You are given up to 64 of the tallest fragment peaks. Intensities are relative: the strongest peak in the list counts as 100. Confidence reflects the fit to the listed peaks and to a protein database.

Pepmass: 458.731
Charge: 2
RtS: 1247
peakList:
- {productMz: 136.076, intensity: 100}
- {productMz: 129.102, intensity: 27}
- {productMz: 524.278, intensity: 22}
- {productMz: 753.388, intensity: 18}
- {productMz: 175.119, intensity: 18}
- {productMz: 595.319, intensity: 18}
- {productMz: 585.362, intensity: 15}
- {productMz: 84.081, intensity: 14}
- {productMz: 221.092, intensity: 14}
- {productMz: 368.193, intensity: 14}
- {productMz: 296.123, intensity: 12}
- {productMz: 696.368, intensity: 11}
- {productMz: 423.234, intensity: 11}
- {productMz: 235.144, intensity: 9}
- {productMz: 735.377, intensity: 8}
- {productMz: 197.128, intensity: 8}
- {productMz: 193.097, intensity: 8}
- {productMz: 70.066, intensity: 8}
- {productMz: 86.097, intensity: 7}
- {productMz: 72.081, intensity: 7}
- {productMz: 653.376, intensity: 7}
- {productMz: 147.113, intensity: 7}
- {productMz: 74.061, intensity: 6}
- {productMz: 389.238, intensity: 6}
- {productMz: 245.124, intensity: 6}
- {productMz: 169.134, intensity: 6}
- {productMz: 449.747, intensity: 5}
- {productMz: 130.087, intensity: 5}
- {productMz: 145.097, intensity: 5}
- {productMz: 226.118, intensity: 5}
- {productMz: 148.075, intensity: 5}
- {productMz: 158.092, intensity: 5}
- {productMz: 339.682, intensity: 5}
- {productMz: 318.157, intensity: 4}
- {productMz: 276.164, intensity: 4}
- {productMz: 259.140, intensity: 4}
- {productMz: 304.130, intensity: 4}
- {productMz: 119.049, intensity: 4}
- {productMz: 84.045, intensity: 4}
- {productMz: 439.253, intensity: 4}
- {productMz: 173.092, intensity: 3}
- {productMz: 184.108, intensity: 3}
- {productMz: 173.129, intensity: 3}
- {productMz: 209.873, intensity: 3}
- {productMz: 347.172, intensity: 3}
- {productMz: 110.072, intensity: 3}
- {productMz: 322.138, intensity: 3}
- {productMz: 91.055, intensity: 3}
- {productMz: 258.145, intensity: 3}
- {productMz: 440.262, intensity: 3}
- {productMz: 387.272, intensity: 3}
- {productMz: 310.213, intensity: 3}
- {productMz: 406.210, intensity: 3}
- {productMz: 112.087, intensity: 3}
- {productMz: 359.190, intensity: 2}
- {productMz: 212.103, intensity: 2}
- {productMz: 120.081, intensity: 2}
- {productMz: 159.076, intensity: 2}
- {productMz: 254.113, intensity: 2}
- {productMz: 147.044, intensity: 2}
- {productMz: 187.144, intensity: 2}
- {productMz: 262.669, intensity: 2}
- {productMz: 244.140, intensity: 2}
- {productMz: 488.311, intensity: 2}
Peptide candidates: {"YGTATFTR": "99%"}
Modifications: none; Chemical formula: C41H61N11O13; Explained intensity: 57%; Bonds covered: 7 of 7; Observed mass: 915.447 Da; Residues the ladder does not order: none
Marked peaks:
immonium Y	136.076
y4	524.278
y7	753.388
y1	175.119
y5	595.319
b2	221.092
y7-H2O++	368.193
y6	696.368
y3	423.234
y7-H2O	735.377
a2	193.097
immonium T	74.061
TA-CO internal	145.097
y1-NH3	158.092
y6-H2O++	339.682
y2	276.164
y2-NH3	259.140
b3-H2O	304.130
TA internal	173.092
b3	322.138
y3-NH3	406.210
immonium R-NH3	112.087
immonium F	120.081
GT internal	159.076

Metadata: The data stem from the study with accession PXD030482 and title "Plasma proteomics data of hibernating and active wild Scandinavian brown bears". Taxonomy: Ursus arctos arctos. The sample: material: blood plasma (EDTA); extract: 50K MWCO filter permeate. Digested with trypsin. Instrument = Q Exactive HF; fragmentation = HCD.